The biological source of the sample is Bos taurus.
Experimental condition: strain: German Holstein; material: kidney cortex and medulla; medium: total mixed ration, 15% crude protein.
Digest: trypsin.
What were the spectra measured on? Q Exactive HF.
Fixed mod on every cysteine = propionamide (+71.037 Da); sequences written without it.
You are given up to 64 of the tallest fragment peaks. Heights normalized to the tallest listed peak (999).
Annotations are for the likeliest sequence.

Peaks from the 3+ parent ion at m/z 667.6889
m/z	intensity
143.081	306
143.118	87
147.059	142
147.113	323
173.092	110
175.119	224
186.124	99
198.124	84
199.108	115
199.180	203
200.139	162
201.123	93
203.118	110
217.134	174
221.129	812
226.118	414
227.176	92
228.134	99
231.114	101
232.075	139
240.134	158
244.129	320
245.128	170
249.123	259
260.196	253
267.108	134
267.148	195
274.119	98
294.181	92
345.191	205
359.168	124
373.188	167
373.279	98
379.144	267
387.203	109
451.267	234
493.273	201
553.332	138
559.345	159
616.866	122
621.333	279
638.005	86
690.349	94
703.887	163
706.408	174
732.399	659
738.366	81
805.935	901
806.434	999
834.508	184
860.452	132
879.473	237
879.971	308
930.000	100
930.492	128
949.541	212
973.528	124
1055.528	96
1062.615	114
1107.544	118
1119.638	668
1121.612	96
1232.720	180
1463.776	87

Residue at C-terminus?
K = lysine.

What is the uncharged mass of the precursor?
2000.045 Da, i.e. (m/z − 1.00728) × 3.

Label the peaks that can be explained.
147.11: y(1)
260.20: y(2)
373.28: y(3)
559.35: y(5)
706.41: y(6)
834.51: y(7)
949.54: y(8)
1062.62: y(9)
1119.64: y(10)
1232.72: y(11)
616.87: y(11) 2+
703.89: y(12) 2+
1463.78: y(13)
732.40: y(13) 2+
805.94: y(14) 2+
879.47: y(15) 2+
930.00: y(16) 2+
143.08: b(2)
244.13: b(3)
345.19: y(6)-NH3 2+
226.12: b(3)-H2O
373.19: b(4)-H2O
173.09: int. AT
199.18: int. IL-CO
221.13: int. TF-CO
227.18: int. IL
231.11: int. TF-H2O
232.08: int. GC
249.12: int. TF
379.14: int. FGC
806.43: y(14) 2+ M+1
879.97: y(15) 2+ M+1

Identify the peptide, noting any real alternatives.
1. AATFFGCIGIDKFGEILK [firm]

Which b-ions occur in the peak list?
b2 and b3.

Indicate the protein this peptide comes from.
Adenosine kinase (ADK, A0AAA9TAD8), residues 100 to 117.